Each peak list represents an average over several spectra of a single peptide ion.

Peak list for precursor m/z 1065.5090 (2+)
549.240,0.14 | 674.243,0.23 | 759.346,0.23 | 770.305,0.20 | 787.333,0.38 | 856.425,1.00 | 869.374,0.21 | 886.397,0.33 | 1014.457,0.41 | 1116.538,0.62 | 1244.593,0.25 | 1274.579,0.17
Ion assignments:
549.240,y4
674.243,b6
759.346,a7
770.305,b7-NH3
787.333,b7
856.425,y7
869.374,b8-NH3
886.397,b8
1014.457,b9
1116.538,y9
1244.593,y10
1274.579,b11
Best candidate: NLC(+57.02)DNGIVQPYPPLC(+57.02)DVR 90%
PTMs: carbamidomethylation on C3 and carbamidomethylation on C15; Monoisotopic mass: 2129.0034 Da; Explained intensity: 100%

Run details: Source species: Zea mays. Precursor fragmentation: CID.